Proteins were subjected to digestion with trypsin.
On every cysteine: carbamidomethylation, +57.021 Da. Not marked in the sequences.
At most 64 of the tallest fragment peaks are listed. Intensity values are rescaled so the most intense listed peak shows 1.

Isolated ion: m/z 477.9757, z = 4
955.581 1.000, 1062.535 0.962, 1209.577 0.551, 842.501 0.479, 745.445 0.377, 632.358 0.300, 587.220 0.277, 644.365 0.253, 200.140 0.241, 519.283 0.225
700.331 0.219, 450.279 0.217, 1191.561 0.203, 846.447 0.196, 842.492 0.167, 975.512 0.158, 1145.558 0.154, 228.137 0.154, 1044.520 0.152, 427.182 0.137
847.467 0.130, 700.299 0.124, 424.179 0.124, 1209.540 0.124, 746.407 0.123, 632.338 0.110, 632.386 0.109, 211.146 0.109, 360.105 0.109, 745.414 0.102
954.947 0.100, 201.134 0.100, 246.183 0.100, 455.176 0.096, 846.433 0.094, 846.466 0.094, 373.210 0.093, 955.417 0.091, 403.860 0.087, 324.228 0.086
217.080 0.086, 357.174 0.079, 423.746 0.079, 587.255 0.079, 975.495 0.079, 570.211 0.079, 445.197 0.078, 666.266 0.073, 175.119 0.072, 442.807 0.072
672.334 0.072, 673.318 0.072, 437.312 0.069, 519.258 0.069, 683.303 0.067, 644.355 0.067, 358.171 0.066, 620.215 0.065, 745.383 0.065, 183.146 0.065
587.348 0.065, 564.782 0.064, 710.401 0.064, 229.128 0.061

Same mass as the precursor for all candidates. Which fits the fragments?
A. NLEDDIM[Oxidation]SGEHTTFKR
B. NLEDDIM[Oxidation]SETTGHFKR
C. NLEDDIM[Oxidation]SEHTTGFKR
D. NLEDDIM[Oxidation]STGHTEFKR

Best fit: B

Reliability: 0.99
Assignments: {"y9": 1062.535, "y10": 1209.577, "b5": 587.220, "y5": 644.365, "a2": 200.140, "y3": 450.279, "y10-18": 1191.561, "b2": 228.137, "y9-18": 1044.520, "internal-EDD": 360.105, "y6": 745.414, "p(2+)": 954.947, "b4-17": 455.176, "y7": 846.466, "y6(2+)": 373.210, "y10(3+)": 403.860, "b3": 357.174, "y8": 975.495, "b5-17": 570.211, "y1": 175.119, "y4": 587.348}